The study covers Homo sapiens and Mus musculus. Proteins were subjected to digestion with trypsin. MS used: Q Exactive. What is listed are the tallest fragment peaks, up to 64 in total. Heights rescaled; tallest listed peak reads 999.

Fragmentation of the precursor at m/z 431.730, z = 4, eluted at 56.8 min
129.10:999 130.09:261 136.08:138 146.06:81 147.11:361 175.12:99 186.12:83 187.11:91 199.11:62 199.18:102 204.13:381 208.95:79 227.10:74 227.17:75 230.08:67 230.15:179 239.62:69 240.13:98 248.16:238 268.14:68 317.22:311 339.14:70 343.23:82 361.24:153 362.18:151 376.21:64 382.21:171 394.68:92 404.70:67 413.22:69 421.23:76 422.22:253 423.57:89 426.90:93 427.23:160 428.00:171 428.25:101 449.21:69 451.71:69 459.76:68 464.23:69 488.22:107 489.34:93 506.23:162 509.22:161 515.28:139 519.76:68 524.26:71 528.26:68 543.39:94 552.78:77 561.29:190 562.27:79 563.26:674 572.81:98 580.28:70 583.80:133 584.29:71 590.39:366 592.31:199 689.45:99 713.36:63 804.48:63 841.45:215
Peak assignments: 129.10 is y1-H2O, 130.09 is y1-NH3, 147.11 is y1, 199.11 is int. PE-CO, 227.10 is int. PE, 230.08 is int. ND, 230.15 is y2-H2O, 248.16 is y2, 339.14 is int. HSGG, 343.23 is y3-H2O, 361.24 is y3, 362.18 is b3-NH3, 382.21 is y10+++, 394.68 is b8-H2O++, 427.23 is parent-H2O++++, 449.21 is b4-NH3, 451.71 is b9-H2O++, 459.76 is y8++, 489.34 is y4, 506.23 is b5-NH3, 509.22 is b10-H2O++, 515.28 is y9-H2O++, 562.27 is b6-H2O, 563.26 is b6-NH3, 572.81 is y10++, 580.28 is b6, 590.39 is y5, 689.45 is y6, 804.48 is y7
Likeliest peptide: QLHSGGPENDVTKITK (high)
Calculated mass: 1722.8901 Da
Bonds covered: 9 of 15
Taxon: Homo sapiens
Observed mass: 1722.891 Da
Residues the ladder does not order: Q1-G6, P7-E8